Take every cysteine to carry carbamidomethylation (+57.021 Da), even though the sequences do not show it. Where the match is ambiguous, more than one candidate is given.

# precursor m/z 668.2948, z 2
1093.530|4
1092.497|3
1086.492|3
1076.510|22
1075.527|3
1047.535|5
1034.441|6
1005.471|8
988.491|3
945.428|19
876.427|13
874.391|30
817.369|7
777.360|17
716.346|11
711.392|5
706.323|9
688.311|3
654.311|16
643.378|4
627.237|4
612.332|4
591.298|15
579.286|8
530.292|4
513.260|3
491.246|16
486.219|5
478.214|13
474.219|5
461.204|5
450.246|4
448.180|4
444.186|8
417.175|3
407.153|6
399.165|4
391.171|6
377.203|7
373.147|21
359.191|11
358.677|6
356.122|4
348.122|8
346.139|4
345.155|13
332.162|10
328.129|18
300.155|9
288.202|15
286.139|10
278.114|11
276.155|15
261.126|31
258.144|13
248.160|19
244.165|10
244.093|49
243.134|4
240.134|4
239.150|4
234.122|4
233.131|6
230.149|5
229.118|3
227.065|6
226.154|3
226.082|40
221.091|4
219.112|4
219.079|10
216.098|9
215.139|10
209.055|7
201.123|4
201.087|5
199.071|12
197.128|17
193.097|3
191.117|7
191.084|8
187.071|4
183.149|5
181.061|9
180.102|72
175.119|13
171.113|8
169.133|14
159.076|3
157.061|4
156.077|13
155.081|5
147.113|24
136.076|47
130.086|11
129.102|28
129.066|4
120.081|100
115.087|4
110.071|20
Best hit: ENFAGYYNETK
Conf.: 0.99
Modifications: none; Monoisotopic mass: 1334.5779 Da; Bonds covered: 9 of 10; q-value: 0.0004; Protein: SFRICE_010761 (SFRICE_010761, A0A2H1WSR3); Residues: 1956-1966; Measured neutral mass: 1334.575 Da
Matched peaks: imm F at 120.081, b2 at 244.093, imm Y at 136.076, b2-H2O at 226.082, y7 at 874.391, y1-H2O at 129.102, y1 at 147.113, b3-H2O at 373.147, y2 at 248.160, y8 at 945.428, y5 at 654.311, y4 at 491.246, y3-H2O at 359.191, y1-NH3 at 130.086, a2 at 216.098, b4-H2O at 444.186, y6 at 817.369, y3 at 377.203, int(YNE) at 407.153, b2-NH3 at 227.065, y4-NH3 at 474.219, y2-H2O at 230.149, y9 at 1092.497

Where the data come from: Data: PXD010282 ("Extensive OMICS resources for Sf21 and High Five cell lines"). The study covers Spodoptera frugiperda and Trichoplusia ni. Experimental condition: strain: Sf21; material: cells; extract: tryptic peptides, high pH reversed-phase prefractionated; method: MaxQuant Andromeda peak list, HCD FTMS. The enzyme used for digestion was trypsin. Multiply charged fragments may be listed at their singly charged m/z, since the data were charge-deconvoluted.